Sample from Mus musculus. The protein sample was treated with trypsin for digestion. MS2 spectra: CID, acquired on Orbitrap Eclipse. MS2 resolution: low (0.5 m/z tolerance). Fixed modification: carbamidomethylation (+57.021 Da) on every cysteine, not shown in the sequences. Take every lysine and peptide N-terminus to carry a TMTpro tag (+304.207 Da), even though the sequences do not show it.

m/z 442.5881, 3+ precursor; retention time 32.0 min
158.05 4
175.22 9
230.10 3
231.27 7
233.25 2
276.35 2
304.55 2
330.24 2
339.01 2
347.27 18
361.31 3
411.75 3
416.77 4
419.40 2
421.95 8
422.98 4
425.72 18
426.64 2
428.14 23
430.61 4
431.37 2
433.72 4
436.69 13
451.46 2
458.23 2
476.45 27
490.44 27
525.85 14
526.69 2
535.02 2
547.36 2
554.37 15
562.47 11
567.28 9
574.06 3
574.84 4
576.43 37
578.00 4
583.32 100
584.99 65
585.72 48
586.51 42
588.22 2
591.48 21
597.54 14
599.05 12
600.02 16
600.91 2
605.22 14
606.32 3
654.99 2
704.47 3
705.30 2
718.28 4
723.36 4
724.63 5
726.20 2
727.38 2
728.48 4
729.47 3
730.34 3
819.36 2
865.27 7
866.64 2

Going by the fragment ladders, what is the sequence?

A precursor at m/z 442.5881 with charge 3+ means a neutral mass of 1324.742 Da.

y ladder (C-terminus first), start = water + proton (19.018):
y1 175.22: +156.20 = R
y2 276.35: +101.13 = T
y3 347.27: +70.92 = A
y4 476.45: +129.18 = E
y5 605.22: +128.77 = E
y6 718.28: +113.06 = L/I
Remaining mass between the last y ion and MH+: 607.47 = a gap that fits F + R, or M(+15.99) + R, after taking off the terminal +304.21 (order open)

Partial sequence: [gap 607.47]LEEATR. Any L could be I.

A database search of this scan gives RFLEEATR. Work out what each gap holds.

(tmtpro)-RF accounts for the 607.47 gap (calc. 607.377).
Its calculated mass is 1324.742 Da, and the precursor gives 1324.742.

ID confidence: firm
Peak identities: 175.22 -> y1; 231.27 -> b1^2+; 276.35 -> y2; 347.27 -> y3; 361.31 -> b3^2+; 425.72 -> b4^2+; 436.69 -> parent-18^3+; 476.45 -> y4; 490.44 -> b5^2+; 525.85 -> b6^2+; 567.28 -> b7-18^2+; 576.43 -> b7^2+; 591.48 -> b2-17; 605.22 -> y5; 606.32 -> y5 isotope; 704.47 -> b3-17; 705.30 -> b3-17 isotope; 718.28 -> y6